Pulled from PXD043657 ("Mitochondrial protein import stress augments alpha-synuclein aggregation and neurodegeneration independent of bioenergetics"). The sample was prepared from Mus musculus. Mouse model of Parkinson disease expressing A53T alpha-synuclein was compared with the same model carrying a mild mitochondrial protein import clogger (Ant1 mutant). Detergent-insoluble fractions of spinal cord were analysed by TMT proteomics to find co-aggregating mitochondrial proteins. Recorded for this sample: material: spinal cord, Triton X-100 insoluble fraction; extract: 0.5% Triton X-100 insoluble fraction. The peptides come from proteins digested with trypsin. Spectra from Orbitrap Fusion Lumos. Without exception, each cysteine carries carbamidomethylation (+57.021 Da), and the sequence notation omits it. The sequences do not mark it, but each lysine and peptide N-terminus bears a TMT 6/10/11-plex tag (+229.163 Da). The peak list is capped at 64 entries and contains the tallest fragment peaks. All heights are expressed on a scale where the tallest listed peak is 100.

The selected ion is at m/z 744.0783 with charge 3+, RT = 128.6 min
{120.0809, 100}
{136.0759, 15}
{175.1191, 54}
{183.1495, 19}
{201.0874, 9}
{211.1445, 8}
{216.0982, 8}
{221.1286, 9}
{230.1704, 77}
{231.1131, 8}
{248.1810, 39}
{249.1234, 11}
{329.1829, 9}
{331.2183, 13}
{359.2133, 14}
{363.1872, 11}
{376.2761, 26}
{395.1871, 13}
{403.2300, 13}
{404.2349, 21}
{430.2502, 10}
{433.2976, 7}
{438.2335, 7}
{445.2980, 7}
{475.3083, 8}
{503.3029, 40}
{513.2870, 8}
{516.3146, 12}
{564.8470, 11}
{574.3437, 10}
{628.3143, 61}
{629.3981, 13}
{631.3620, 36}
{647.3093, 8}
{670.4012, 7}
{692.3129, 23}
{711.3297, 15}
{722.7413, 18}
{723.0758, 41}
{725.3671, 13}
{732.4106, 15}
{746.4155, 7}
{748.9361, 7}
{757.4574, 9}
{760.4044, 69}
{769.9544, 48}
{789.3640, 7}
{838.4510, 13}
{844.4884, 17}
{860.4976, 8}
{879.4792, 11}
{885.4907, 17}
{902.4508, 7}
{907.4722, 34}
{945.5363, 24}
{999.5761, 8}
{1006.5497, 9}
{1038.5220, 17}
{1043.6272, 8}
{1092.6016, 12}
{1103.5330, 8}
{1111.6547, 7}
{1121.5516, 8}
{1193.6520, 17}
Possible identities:
- EAM(ox)DPIAELLSQLSGVRR (0.99)
Precursor mass error: +6.3 ppm
Share of listed intensity explained: 38%
Protein match: E3 ubiquitin-protein ligase KCMF1 (Kcmf1, Q80UY2)
Location: 194-211
Protein's organism: Mus musculus
Observed mass: 2229.213 Da
Peak identities: 175.1191 y1 +R; 331.2183 y2 +R; 574.3437 y5 +SGV; 564.8470 y10 2+; 769.9544 y14 2+; 359.2133 b1 +E; 430.2502 b2 +A; 692.3129 b4 +M(ox)D; 789.3640 b5 +P; 902.4508 b6 +I; 670.4012 y6-NH3; 885.4907 y8-NH3; 1111.6547 y10-NH3; 513.2870 b3-CH4SO; 628.3143 b4-CH4SO; 725.3671 b5-CH4SO; 838.4510 b6-CH4SO; 722.7413 prec-CH4SO 3+; 230.1704 intact tag; 723.0758 prec-CH4SO 3+ isotope